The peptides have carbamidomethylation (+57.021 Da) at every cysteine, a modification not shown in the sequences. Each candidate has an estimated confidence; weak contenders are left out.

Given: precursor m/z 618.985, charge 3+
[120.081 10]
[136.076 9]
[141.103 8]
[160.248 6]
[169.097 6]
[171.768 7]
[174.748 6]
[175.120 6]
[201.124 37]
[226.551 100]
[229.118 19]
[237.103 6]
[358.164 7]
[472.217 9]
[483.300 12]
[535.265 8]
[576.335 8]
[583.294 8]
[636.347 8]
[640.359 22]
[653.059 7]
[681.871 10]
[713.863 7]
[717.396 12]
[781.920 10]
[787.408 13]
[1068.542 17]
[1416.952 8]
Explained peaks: y1 = 175.120, y8^2 = 483.300, y10^2 = 576.335, y12^2 = 640.359, y13^2 = 713.863, b2 = 229.118, b3 = 358.164, a2 = 201.124
Leading candidate: DLEAM(ox)GAADLVEPVRPR, 90%
Molecular formula: C78H131N23O27S
Monoisotopic mass: 1853.9305 Da
Share of listed intensity explained: 31%
Cleavages seen: 7 of 16
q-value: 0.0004
Protein: AMP-dependent synthetase/ligase domain-containing protein (FOMPIDRAFT_1021105, S8G738)
Measured neutral mass: 1853.933 Da
Residues the ladder does not order: D1-L2, G6-A7, A8-D9, L10-P16

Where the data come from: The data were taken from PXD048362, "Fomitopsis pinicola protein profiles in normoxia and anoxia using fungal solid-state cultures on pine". Source organism: Fomitopsis pinicola. The protease used was trypsin. Run on Orbitrap Exploris 480.